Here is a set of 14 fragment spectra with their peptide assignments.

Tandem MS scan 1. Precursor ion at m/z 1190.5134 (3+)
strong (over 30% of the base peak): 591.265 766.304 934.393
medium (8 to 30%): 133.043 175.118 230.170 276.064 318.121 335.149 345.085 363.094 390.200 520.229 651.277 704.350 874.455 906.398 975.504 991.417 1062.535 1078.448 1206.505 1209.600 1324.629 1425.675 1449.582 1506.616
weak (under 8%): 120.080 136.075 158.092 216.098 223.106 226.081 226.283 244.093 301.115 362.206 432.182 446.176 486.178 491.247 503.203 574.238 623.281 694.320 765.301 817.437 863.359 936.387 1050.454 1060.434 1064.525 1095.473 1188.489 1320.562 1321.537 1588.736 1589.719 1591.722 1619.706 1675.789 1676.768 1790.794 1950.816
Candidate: [TMT6plex]-C[Carbamidomethyl]TC[Carbamidomethyl]DPAGSQNEGIC[Carbamidomethyl]DSYTDFSTGLIAGQC[Carbamidomethyl]R
ID confidence: 0.99
Protein: Laminin subunit beta-1 (LAMB1, P07942)
Matched peaks: 120.080 [imm F], 133.043 [imm C(cam)], 136.075 [imm Y], 158.092 [y1-NH3], 175.118 [y1], 216.098 [internal SQ], 226.081 [internal NE-H2O], 230.170 [tag ion], 244.093 [internal NE], 276.064 [internal C[Carbamidomethyl]D], 301.115 [internal NEG], 318.121 [y2-NH3], 335.149 [y2], 345.085 [internal C[Carbamidomethyl]DS-H2O], 362.206 [a1], 363.094 [internal C[Carbamidomethyl]DS], 390.200 [b1], 446.176 [y3-NH3], 491.247 [b2], 503.203 [y4-NH3], 520.229 [y4], 574.238 [y5-NH3], 591.265 [y5], 623.281 [a3], 651.277 [b3], 704.350 [y6], 766.304 [b4], 817.437 [y7], 863.359 [b5], 874.455 [y8], 906.398 [a6], 934.393 [b6], 975.504 [y9], 991.417 [b7], 1050.454 [a8], 1060.434 [b8-H2O], 1062.535 [y10], 1078.448 [b8], 1188.489 [b9-H2O], 1206.505 [b9], 1209.600 [y11], 1324.629 [y12], 1425.675 [y13], 1449.582 [b11], 1506.616 [b12], 1588.736 [y14], 1619.706 [b13], 1790.794 [y16], 1950.816 [y17]

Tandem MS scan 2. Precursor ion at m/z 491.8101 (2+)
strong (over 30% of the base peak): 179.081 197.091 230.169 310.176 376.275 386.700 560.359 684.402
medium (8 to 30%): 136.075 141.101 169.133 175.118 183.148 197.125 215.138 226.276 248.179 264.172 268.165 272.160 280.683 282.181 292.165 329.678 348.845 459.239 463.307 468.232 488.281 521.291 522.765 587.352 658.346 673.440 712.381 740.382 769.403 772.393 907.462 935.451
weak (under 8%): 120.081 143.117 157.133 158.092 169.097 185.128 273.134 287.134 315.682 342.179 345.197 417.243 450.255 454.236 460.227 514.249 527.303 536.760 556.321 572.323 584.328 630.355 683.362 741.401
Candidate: [Acetyl]-GLPLPSK[TMT6plex]
ID confidence: 0.90
Protein: Isoform 3 of Zinc finger protein 17 (ZNF17, P17021-3)
Matched peaks: 185.128 [a2], 230.169 [tag ion], 282.181 [a3], 292.165 [b3-H2O], 310.176 [b3], 376.275 [y1], 463.307 [y2], 560.359 [y3], 673.440 [y4]

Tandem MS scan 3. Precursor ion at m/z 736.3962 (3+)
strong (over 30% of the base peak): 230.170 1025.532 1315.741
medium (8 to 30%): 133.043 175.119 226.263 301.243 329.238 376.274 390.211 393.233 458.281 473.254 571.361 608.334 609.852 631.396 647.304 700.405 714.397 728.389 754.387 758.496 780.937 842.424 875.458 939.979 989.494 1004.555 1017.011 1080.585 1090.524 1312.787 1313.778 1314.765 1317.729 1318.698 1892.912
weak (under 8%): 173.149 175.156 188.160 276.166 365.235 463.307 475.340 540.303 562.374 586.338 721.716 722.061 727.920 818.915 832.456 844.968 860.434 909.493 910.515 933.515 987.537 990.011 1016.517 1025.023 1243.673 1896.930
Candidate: [TMT6plex]-VELEC[Carbamidomethyl]ETIK[TMT6plex]QENTR
ID confidence: 0.99
Protein: Kinetochore protein NDC80 homolog (NDC80, O14777)
Matched peaks: 133.043 [imm C(cam)], 175.119 [y1], 230.170 [tag ion], 276.166 [y2], 301.243 [a1], 329.238 [b1], 390.211 [y3], 458.281 [b2], 571.361 [b3], 609.852 [y8 2+], 647.304 [y5], 700.405 [b4], 754.387 [y10 2+], 780.937 [b9 2+], 818.915 [y11 2+], 842.424 [b5-H2O], 844.968 [b10 2+], 860.434 [b5], 875.458 [y12 2+], 909.493 [b11 2+], 939.979 [y13 2+], 987.537 [y6-NH3], 989.494 [b6], 1004.555 [y6], 1090.524 [b7]

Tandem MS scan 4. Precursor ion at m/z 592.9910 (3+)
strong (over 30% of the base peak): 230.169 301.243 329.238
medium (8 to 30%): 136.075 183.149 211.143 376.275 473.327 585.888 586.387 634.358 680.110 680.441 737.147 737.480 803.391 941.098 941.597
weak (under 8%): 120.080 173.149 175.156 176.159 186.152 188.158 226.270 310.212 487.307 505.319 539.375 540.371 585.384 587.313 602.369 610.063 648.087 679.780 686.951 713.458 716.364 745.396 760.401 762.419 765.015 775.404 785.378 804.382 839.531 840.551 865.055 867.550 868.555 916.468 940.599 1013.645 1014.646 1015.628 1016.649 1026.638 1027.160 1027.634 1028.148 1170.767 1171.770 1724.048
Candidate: [TMT6plex]-DLEESIVQEEK[TMT6plex]
ID confidence: 0.90
Protein: TBC1 domain family member 2B (TBC1D2B, Q9UPU7)
Matched peaks: 230.169 [tag ion], 376.275 [y1], 487.307 [y2-H2O], 505.319 [y2], 587.313 [b3], 634.358 [y3], 716.364 [b4], 745.396 [y4-NH3], 762.419 [y4], 775.404 [a5], 785.378 [b5-H2O], 803.391 [b5], 916.468 [b6]

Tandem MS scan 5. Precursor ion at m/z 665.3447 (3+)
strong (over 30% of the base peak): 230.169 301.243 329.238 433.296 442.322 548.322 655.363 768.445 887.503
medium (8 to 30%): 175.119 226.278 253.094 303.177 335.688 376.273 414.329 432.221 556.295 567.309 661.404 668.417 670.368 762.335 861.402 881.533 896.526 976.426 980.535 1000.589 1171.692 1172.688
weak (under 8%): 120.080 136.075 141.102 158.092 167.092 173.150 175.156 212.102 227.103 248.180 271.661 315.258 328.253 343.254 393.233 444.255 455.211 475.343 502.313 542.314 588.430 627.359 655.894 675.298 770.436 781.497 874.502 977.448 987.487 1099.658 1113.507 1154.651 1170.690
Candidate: [TMT6plex]-YYVLLHDVSAGDEQR
ID confidence: 0.99
Protein: Trafficking protein particle complex subunit 8 (TRAPPC8, Q9Y2L5)
Matched peaks: 136.075 [imm Y], 158.092 [y1-NH3], 175.119 [y1], 230.169 [tag ion], 303.177 [y2], 393.233 [b1], 432.221 [y3], 556.295 [b2], 567.309 [b7 2+], 655.363 [b3], 675.298 [y6], 762.335 [y7], 768.445 [b4], 861.402 [y8], 881.533 [b5], 976.426 [y9], 1000.589 [b6-H2O]

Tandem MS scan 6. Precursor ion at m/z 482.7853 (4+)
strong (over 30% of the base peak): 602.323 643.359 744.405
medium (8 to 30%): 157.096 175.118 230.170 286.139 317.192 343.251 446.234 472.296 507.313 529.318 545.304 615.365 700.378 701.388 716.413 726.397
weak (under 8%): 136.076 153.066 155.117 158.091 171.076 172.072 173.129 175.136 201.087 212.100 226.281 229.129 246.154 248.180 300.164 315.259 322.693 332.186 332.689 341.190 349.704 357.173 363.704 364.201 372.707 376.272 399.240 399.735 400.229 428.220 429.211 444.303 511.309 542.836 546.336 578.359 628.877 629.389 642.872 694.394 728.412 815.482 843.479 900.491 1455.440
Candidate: [TMT6plex]-LTPADK[TMT6plex]AEHMK[TMT6plex]
ID confidence: 0.90
Protein: Lipid droplet-regulating VLDL assembly factor AUP1 (AUP1, Q9Y679)
Matched peaks: 230.170 [tag ion], 315.259 [a1], 322.693 [y3 2+], 343.251 [b1], 376.272 [y1], 444.303 [b2], 507.313 [y2], 542.836 [b6 2+], 578.359 [b7 2+], 642.872 [b8 2+], 694.394 [y8 2+]

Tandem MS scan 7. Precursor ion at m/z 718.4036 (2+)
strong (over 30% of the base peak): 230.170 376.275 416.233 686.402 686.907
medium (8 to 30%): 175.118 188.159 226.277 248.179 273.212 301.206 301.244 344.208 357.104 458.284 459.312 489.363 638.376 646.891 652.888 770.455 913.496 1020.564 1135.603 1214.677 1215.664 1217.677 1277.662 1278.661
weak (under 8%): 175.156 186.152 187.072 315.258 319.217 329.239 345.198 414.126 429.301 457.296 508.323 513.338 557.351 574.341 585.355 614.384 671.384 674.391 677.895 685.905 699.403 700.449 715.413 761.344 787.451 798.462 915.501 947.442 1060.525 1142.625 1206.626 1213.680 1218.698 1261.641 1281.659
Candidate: [TMT6plex]-NLQNVDM[Oxidation]K[TMT6plex]
ID confidence: 0.90
Protein: CD44 antigen (CD44, P16070)
Matched peaks: 230.170 [tag ion], 344.208 [b1], 376.275 [y1], 429.301 [a2], 457.296 [b2], 459.312 [y2-CH4SO], 557.351 [a3], 574.341 [y3-CH4SO], 585.355 [b3], 686.402 [p-CH4SO 2+], 686.907 [p-CH4SO 2+ isotope], 699.403 [b4], 787.451 [y5-CH4SO], 798.462 [b5], 913.496 [b6], 1060.525 [b7]

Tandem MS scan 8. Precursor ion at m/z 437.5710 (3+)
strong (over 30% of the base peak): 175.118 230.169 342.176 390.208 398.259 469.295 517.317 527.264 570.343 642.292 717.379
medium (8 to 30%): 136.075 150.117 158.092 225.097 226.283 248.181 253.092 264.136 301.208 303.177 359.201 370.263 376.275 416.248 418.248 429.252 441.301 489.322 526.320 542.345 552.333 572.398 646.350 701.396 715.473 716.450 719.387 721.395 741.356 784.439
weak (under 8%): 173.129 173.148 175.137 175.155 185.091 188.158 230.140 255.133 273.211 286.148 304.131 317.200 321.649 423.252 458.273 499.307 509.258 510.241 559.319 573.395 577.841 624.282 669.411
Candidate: [TMT6plex]-PAATVDHSQR
ID confidence: 0.99
Protein: CCR4-NOT transcription complex subunit 7 (CNOT7, Q9UIV1)
Matched peaks: 158.092 [y1-NH3], 175.118 [y1], 225.097 [internal HS], 230.169 [tag ion], 253.092 [internal DH], 255.133 [y4-H2O 2+], 264.136 [y4 2+], 286.148 [y2-NH3], 303.177 [y2], 321.649 [y5 2+], 370.263 [a2], 390.208 [y3], 398.259 [b2], 441.301 [a3], 469.295 [b3], 509.258 [y4-H2O], 510.241 [y4-NH3], 527.264 [y4], 542.345 [a4], 552.333 [b4-H2O], 570.343 [b4], 624.282 [y5-H2O], 642.292 [y5], 669.411 [b5], 741.356 [y6], 784.439 [b6]

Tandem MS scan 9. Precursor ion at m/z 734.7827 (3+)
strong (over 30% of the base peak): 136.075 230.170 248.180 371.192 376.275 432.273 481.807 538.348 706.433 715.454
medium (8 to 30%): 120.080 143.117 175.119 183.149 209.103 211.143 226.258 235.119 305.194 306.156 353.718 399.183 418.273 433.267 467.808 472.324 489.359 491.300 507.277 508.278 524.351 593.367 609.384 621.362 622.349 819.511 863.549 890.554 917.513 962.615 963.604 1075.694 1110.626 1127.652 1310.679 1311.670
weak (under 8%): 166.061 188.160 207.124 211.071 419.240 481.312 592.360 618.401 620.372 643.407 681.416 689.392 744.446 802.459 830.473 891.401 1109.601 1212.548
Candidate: [TMT6plex]-FK[TMT6plex]EVIPISDPELK[TMT6plex]
ID confidence: 0.99
Protein: Serine/threonine-protein phosphatase 4 regulatory subunit 3A (PPP4R3A, Q6IN85)
Matched peaks: 120.080 [imm F], 230.170 [tag ion], 376.275 [y1], 432.273 [b3 2+], 481.807 [b4 2+], 489.359 [y2], 538.348 [b5 2+], 618.401 [y3], 715.454 [y4], 744.446 [b9 2+], 830.473 [y5], 917.513 [y6], 962.615 [b4], 1075.694 [b5], 1110.626 [y8-NH3], 1127.652 [y8]

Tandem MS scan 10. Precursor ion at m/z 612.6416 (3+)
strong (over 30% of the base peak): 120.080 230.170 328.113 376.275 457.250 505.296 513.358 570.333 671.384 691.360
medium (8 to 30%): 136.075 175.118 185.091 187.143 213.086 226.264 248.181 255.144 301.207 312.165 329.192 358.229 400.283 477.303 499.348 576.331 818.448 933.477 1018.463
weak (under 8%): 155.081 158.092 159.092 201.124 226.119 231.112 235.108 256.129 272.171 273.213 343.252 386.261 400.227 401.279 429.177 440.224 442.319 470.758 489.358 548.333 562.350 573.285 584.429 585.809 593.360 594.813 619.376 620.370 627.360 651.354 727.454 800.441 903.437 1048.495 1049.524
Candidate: [TMT6plex]-AGFADPDDFTLGAGPR
ID confidence: 0.99
Protein: Protein FAM83H (FAM83H, Q6ZRV2)
Matched peaks: 120.080 [imm F], 155.081 [internal GP], 158.092 [y1-NH3], 175.118 [y1], 185.091 [internal DP-CO], 213.086 [internal DP], 226.119 [internal AGP], 230.170 [tag ion], 255.144 [y2-NH3], 272.171 [y2], 273.213 [a1], 301.207 [b1], 312.165 [y3-NH3], 328.113 [internal DPD], 329.192 [y3], 358.229 [b2], 400.227 [y4], 440.224 [y5-NH3], 457.250 [y5], 477.303 [a3], 505.296 [b3], 548.333 [a4], 570.333 [y6], 573.285 [y11 2+], 576.331 [b4], 671.384 [y7], 691.360 [b5], 800.441 [y8-H2O], 818.448 [y8], 903.437 [b7], 933.477 [y9], 1018.463 [b8], 1048.495 [y10]

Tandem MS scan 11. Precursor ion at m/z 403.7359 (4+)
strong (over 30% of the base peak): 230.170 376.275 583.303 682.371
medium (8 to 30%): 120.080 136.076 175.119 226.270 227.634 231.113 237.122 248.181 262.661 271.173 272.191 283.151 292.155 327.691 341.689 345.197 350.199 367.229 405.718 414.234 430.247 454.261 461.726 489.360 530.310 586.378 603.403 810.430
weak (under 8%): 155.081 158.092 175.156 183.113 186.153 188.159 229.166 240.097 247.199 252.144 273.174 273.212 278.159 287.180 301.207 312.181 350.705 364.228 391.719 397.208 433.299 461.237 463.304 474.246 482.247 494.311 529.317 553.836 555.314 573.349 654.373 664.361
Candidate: [TMT6plex]-HSEVQQANLK[TMT6plex]
ID confidence: 0.99
Protein: Coatomer subunit beta' (COPB2, P35606)
Matched peaks: 227.634 [b2 2+], 230.170 [tag ion], 283.151 [b3-H2O 2+], 292.155 [b3 2+], 312.181 [y9 4+], 341.689 [b4 2+], 367.229 [b1], 376.275 [y1], 397.208 [b5-NH3 2+], 405.718 [b5 2+], 454.261 [b2], 461.237 [b6-NH3 2+], 489.360 [y2], 555.314 [a3], 583.303 [b3], 586.378 [y3-NH3], 603.403 [y3], 654.373 [a4], 664.361 [b4-H2O], 682.371 [b4], 810.430 [b5]

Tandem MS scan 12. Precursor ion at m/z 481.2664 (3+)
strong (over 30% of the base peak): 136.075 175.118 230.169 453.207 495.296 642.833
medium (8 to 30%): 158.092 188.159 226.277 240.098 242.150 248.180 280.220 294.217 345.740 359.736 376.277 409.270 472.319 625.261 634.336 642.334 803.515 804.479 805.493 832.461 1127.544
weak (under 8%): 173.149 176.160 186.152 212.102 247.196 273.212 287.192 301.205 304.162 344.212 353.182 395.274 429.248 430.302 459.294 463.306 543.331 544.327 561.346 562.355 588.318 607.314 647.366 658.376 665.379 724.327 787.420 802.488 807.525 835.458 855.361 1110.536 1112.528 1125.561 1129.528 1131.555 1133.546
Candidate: [TMT6plex]-K[TMT6plex]MVGDYDR
ID confidence: 0.98
Protein: Occludin (OCLN, Q16625)
Matched peaks: 136.075 [imm Y], 158.092 [y1-NH3], 175.118 [y1], 230.169 [tag ion], 294.217 [b1 2+], 359.736 [b2 2+], 409.270 [b3 2+], 453.207 [y3], 495.296 [b5 2+], 625.261 [y5], 634.336 [b7 2+], 724.327 [y6], 855.361 [y7]

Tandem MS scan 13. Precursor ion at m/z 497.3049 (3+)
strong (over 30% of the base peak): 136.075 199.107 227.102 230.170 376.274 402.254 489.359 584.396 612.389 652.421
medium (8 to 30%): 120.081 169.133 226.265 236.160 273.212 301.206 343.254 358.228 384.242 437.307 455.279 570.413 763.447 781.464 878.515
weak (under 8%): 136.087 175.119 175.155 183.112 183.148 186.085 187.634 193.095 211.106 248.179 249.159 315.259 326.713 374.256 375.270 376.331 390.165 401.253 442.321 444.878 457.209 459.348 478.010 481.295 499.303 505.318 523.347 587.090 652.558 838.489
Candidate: [TMT6plex]-ATPIPEYLK[TMT6plex]
ID confidence: 0.99
Protein: DDB1- and CUL4-associated factor 16 (DCAF16, Q9NXF7)
Matched peaks: 136.075 [imm Y], 199.107 [internal TP], 227.102 [internal PE], 230.170 [tag ion], 273.212 [a1], 301.206 [b1], 326.713 [y3 2+], 374.256 [a2], 376.274 [y1], 384.242 [b2-H2O], 390.165 [internal PEY], 402.254 [b2], 481.295 [b3-H2O], 489.359 [y2], 499.303 [b3], 584.396 [a4], 612.389 [b4], 652.421 [y3], 763.447 [y4-H2O], 781.464 [y4], 838.489 [b6], 878.515 [y5]

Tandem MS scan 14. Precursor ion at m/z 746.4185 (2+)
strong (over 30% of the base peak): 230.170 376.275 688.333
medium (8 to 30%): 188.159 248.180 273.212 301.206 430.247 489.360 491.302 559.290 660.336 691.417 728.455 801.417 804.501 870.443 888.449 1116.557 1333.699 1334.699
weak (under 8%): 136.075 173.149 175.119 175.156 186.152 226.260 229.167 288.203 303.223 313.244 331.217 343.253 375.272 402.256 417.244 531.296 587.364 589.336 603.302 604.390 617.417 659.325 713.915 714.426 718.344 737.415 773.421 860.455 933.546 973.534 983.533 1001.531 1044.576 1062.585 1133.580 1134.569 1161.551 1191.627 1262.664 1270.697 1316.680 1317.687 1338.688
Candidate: [TMT6plex]-AEEELSIDK[TMT6plex]
ID confidence: 0.99
Protein: Eukaryotic translation initiation factor 4 gamma 3 (EIF4G3, O43432)
Matched peaks: 230.170 [tag ion], 273.212 [a1], 301.206 [b1], 376.275 [y1], 402.256 [a2], 430.247 [b2], 491.302 [y2], 531.296 [a3], 559.290 [b3], 587.364 [y3-NH3], 604.390 [y3], 660.336 [a4], 688.333 [b4], 691.417 [y4], 737.415 [p-H2O 2+], 773.421 [a5], 801.417 [b5], 804.501 [y5], 860.455 [a6], 870.443 [b6-H2O], 888.449 [b6], 933.546 [y6], 973.534 [a7], 1001.531 [b7], 1044.576 [y7-H2O], 1062.585 [y7], 1116.557 [b8], 1191.627 [y8]

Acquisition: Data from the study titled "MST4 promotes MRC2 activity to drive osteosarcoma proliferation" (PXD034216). The material is from Homo sapiens. Sample conditions: strain: SaOS-2; material: osteosarcoma cells; tmt mix: MST4 overexpression and empty vector control, three replicates each. The proteins were cleaved with trypsin. These are HCD spectra acquired on Orbitrap Fusion.